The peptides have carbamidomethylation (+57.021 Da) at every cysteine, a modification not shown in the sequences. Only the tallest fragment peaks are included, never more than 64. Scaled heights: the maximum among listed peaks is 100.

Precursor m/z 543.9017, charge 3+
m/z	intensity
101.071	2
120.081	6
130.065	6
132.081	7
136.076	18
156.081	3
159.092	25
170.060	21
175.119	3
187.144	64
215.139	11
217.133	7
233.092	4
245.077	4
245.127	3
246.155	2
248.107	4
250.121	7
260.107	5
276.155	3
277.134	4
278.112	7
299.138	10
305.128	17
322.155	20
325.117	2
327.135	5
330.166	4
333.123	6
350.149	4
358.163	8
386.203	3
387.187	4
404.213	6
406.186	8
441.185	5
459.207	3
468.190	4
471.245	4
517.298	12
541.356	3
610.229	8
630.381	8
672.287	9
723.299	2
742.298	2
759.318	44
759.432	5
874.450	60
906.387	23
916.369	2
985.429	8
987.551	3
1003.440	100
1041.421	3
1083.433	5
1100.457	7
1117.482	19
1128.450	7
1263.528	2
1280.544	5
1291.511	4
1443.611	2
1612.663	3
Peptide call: WYYNPFSEHCAR - near certain
Mods: only the fixed ones
Chemical formula: C75H96N20O20S
Mass error: +0.1 ppm
Share of listed intensity explained: 51%
Cleavages seen: 10 of 11
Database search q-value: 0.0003
Precursor neutral mass: 1628.683 Da
Order not shown by the fragments: E8-H9
Marked peaks: 120.081 [imm(F)] | 136.076 [imm(Y)] | 159.092 [imm(W)] | 175.119 [y1] | 217.133 [int(PF-28)] | 245.127 [int(PF)] | 246.155 [y2] | 278.112 [int(YN)] | 299.138 [int(YY-28)] | 322.155 [a2] | 327.135 [int(YY)] | 350.149 [b2] | 406.186 [y3] | 610.229 [b4-17] | 672.287 [y5] | 742.298 [y6-17] | 759.318 [y6] | 906.387 [y7] | 985.429 [y8-18] | 1003.440 [y8] | 1100.457 [y9-17] | 1117.482 [y9] | 1263.528 [y10-17] | 1280.544 [y10] | 1443.611 [y11]

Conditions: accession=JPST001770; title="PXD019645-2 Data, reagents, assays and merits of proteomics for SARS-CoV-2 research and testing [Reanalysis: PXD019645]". Proteolysis was carried out with trypsin. Acquisition was done on Orbitrap Fusion Lumos.